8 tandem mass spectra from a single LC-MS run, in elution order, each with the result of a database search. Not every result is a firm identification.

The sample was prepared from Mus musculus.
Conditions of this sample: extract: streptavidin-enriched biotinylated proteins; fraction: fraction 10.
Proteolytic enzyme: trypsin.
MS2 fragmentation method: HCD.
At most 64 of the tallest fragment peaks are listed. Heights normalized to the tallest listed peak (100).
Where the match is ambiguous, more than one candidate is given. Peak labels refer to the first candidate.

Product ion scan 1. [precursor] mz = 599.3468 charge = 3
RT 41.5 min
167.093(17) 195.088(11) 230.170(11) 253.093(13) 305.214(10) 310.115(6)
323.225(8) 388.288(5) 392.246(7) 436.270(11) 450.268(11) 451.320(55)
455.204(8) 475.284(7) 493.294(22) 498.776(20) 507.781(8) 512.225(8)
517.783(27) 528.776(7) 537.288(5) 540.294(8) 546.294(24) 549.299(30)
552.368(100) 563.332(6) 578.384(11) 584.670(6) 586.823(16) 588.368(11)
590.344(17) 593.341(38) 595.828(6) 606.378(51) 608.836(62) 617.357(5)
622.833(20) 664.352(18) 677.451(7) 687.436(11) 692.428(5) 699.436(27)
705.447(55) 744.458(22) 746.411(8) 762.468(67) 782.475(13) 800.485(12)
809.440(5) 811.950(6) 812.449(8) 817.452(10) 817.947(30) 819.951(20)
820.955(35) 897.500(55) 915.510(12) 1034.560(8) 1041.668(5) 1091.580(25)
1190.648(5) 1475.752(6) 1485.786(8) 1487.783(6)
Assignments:
y1+ +K[TMTpro]: 451.320
y2+ +T: 552.368
y3+ +F: 699.436
y4+ +T: 800.485
y5+ +D[Dehydrated]: 897.500
y6+ +H: 1034.560
y6++: 517.783
y7+ +G: 1091.580
y7++: 546.294
y8+ +V: 1190.648
y8++: 595.828
b1+ +[TMTpro]-S: 392.246
b2+ +T: 493.294
b3+ +L: 606.378
b4+ +V: 705.447
b5+ +G: 762.468
b6++ +H: 450.268
b7++ +D[Dehydrated]: 498.776
b8++ +T: 549.299
b9++ +F: 622.833
y4-H2O+: 782.475
y7-H2O++: 537.288
y8-H2O++: 586.823
b2-H2O+: 475.284
b3-H2O+: 588.368
b4-H2O+: 687.436
b5-H2O+: 744.458
b8-H2O++: 540.294
b10-H2O++: 664.352
a3+: 578.384
a4+: 677.451
p-H2O+++: 593.341
GH-CO internal: 167.093
GH internal: 195.088
whole tag: 305.214
Match: [TMTpro]-STLVGHD[Dehydrated]TFTK[TMTpro]
Assignment confidence: 0.65
Close rivals: [TMTpro]-STLVGHDT[Dehydrated]FTK[TMTpro], 0.25
Taxon: Streptomyces avidinii

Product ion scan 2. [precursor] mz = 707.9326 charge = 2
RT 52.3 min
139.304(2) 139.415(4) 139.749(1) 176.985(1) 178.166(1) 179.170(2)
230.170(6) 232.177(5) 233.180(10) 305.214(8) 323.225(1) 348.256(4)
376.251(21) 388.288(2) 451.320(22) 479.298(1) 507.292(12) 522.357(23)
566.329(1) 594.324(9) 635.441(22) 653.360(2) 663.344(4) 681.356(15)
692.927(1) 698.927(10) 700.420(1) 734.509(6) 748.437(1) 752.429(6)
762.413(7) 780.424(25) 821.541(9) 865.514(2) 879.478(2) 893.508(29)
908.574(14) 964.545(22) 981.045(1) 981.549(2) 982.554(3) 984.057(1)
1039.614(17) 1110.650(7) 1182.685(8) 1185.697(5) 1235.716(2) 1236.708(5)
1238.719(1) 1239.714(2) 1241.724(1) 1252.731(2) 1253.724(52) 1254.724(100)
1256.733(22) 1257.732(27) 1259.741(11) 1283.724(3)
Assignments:
y1+ +K[TMTpro]: 451.320
y2+ +A: 522.357
y3+ +L: 635.441
y4+ +V: 734.509
y5+ +S: 821.541
y6+ +S: 908.574
y7+ +M: 1039.614
b1+ +[TMTpro]-A: 376.251
b2+ +M: 507.292
b3+ +S: 594.324
b4+ +S: 681.356
b5+ +V: 780.424
b6+ +L: 893.508
b7+ +A: 964.545
b4-H2O+: 663.344
b5-H2O+: 762.413
a1+: 348.256
a2+: 479.298
a3+: 566.329
a4+: 653.360
a5+: 752.429
a6+: 865.514
p-H2O++: 698.927
whole tag: 305.214
Match: [TMTpro]-AMSSVLAK[TMTpro]
Assignment confidence: 0.99
Chemical formula: C50[13C]14H113N11[15N]4O17S | Precursor error: -0.3 ppm | Backbone bonds with an ion: 7 of 7 | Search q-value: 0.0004 | Taxon: Mus musculus

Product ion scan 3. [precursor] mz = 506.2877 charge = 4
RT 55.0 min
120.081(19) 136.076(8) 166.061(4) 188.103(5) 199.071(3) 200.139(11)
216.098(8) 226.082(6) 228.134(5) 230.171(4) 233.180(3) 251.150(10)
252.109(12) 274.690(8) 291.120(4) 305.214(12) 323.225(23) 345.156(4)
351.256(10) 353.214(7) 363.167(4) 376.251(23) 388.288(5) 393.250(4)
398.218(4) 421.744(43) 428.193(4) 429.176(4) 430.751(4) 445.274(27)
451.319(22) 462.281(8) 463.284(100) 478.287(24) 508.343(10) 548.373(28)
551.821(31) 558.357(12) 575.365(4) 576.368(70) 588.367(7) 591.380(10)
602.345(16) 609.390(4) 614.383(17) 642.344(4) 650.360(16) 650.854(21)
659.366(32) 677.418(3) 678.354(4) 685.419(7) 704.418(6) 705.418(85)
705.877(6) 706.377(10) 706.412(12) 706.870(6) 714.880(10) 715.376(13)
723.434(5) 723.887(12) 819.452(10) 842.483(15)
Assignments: nothing assigned
Match: unknown

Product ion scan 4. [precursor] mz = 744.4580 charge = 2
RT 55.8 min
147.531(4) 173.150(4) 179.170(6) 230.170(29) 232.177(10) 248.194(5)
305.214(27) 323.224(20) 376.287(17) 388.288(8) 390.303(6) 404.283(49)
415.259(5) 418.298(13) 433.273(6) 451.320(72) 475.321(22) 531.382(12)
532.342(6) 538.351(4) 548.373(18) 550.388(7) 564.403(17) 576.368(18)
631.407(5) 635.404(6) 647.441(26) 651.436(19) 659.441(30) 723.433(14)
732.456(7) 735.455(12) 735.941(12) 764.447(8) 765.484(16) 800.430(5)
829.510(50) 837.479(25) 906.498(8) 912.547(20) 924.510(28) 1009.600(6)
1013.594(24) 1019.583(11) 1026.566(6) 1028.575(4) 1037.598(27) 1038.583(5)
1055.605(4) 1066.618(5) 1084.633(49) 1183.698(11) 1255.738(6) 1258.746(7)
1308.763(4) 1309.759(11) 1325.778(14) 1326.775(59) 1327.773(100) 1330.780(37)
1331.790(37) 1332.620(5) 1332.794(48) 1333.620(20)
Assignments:
y1+ +K[TMTpro]: 451.320
y2+ +I: 564.403
y3+ +S: 651.436
y4+ +N: 765.484
y5+ +F: 912.547
y6+ +T: 1013.594
y7+ +A: 1084.633
b1+ +[TMTpro]-V: 404.283
b2+ +A: 475.321
b3+ +T: 576.368
b4+ +F: 723.433
b5+ +N: 837.479
b6+ +S: 924.510
b7+ +I: 1037.598
y7-H2O+: 1066.618
b6-H2O+: 906.498
b7-H2O+: 1019.583
a1+: 376.287
a3+: 548.373
a7+: 1009.600
p-H2O++: 735.455
p-NH3++: 735.941
whole tag: 305.214
Match: [TMTpro]-VATFNSIK[TMTpro]
Assignment confidence: 0.99
Chemical formula: C56[13C]14H116N12[15N]4O18 | Precursor error: +0.7 ppm | Backbone bonds with an ion: 7 of 7 | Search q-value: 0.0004 | Taxon: Mus musculus

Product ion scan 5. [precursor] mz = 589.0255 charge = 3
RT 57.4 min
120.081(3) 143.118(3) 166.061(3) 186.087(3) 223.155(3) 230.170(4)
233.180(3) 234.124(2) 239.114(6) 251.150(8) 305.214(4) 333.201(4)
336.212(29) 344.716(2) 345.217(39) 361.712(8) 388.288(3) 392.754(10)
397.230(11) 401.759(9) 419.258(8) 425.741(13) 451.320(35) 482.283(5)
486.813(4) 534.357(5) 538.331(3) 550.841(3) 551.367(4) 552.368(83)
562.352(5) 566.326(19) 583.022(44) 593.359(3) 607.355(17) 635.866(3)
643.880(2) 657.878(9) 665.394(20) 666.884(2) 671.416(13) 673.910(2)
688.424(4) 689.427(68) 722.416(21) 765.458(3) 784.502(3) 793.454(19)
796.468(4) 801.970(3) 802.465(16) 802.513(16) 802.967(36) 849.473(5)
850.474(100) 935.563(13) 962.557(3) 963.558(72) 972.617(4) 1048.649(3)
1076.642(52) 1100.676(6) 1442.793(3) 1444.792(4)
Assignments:
y1+ +K[TMTpro]: 451.320
y2+ +T: 552.368
y3+ +H: 689.427
y3++: 345.217
y4+ +I: 802.513
y4++: 401.759
y6+ +GI: 972.617
y6++: 486.813
y8+ +GA: 1100.676
y8++: 550.841
y10++ +FV: 673.910
b1+ +[TMTpro]-N: 419.258
b2+ +F: 566.326
b3+ +V: 665.394
b4+ +G: 722.416
b5+ +A: 793.454
b6+ +G: 850.474
b7+ +I: 963.558
b8+ +I: 1076.642
b9++ +H: 607.355
b10++ +T: 657.878
y2-H2O+: 534.357
y3-H2O+: 671.416
y3-H2O++: 336.212
y4-H2O+: 784.502
y4-H2O++: 392.754
a2+: 538.331
a5+: 765.458
a7+: 935.563
a8+: 1048.649
p-H2O+++: 583.022
GAG internal: 186.087
IH-CO internal: 223.155
HT internal: 239.114
IH internal: 251.150
imm(F): 120.081
whole tag: 305.214
Match: [TMTpro]-NFVGAGIIHTK[TMTpro]
Assignment confidence: 0.99
Chemical formula: C69[13C]14H135N17[15N]4O20 | Precursor error: +0.2 ppm | Backbone bonds with an ion: 10 of 10 | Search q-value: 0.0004 | Taxon: Mus musculus

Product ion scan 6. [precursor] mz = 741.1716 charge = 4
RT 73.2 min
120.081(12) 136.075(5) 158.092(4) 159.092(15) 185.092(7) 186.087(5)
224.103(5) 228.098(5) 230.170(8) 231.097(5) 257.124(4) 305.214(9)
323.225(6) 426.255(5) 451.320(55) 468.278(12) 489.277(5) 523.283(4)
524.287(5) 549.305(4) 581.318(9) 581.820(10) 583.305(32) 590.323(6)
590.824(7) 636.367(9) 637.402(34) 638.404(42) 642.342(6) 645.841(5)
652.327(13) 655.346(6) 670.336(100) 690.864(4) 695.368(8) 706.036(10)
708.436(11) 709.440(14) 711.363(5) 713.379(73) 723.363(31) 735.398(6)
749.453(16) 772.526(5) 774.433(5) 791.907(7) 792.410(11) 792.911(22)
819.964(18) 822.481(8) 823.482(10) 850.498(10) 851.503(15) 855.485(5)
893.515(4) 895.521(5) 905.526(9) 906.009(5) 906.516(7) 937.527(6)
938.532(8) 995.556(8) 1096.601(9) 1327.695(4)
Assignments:
y1+ +K[TMTpro]: 451.320
y11++: 819.964
y12++ +A: 855.485
b1+ +[TMTpro]-Y: 468.278
imm(Y): 136.075
whole tag: 305.214
Match: [TMTpro]-YPITQC[Carbamidomethyl]LAAP[Oxidation]GVYRMVLQQK[TMTpro] at M+1
Assignment confidence: 0.30
Close rivals: [TMTpro]-YPITQC[Carbamidomethyl]LAAPGVYRM[Oxidation]VLQQK[TMTpro] at M+1, 0.05

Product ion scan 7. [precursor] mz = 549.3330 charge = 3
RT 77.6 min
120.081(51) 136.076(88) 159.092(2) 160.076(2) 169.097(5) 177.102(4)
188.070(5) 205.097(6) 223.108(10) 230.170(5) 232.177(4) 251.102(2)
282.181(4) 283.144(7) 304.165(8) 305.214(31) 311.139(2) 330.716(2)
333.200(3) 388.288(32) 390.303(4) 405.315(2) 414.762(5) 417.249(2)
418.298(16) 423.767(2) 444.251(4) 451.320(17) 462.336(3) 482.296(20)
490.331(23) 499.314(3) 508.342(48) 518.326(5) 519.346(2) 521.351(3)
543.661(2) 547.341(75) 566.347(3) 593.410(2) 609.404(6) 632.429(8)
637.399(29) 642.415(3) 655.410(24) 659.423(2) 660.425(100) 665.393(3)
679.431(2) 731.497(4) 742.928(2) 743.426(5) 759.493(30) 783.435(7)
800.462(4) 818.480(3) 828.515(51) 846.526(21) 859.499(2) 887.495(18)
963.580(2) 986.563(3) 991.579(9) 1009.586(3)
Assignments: nothing assigned
Match: unknown

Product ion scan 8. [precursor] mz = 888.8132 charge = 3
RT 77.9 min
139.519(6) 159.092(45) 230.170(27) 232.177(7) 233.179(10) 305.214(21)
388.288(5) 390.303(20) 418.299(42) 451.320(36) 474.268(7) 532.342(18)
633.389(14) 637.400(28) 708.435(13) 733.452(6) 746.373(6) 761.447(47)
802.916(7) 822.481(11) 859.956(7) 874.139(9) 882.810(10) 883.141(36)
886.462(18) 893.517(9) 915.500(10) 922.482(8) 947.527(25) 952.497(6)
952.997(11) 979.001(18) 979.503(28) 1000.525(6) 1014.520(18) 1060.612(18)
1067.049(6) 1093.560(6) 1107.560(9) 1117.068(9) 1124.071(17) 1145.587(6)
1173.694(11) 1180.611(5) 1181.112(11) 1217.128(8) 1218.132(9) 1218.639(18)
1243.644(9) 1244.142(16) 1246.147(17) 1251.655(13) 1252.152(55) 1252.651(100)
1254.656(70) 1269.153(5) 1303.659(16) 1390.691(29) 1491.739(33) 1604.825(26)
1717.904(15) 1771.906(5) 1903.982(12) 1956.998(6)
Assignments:
y1+ +K[TMTpro]: 451.320
y2+ +W: 637.400
y3+ +A: 708.435
y4+ +N: 822.481
y5+ +A: 893.517
y7+ +TE[Cation:Na]: 1145.587
y9+ +GT: 1303.659
y10+ +S: 1390.691
y11+ +T: 1491.739
y11++: 746.373
y12+ +L: 1604.825
y12++: 802.916
y13+ +L: 1717.904
y14+ +W: 1903.982
y14++: 952.497
y16++ +TQ: 1067.049
y17++ +N: 1124.071
b1+ +[TMTpro]-I: 418.299
b2+ +N: 532.342
b3+ +T: 633.389
b4+ +Q: 761.447
b5+ +W: 947.527
b6+ +L: 1060.612
b7+ +L: 1173.694
b13+: 1771.906
b15+ +AN: 1956.998
a1+: 390.303
a4+: 733.452
p-H2O+++: 882.810
p-NH3+++: 883.141
imm(W): 159.092
whole tag: 305.214
y14++ 13C: 952.997
Match: [TMTpro]-INTQWLLTSGTTEANAWK[TMTpro] with a sodium ion in place of a proton (+21.982 Da) (unlocalised)
Assignment confidence: 0.90
Taxon: Streptomyces avidinii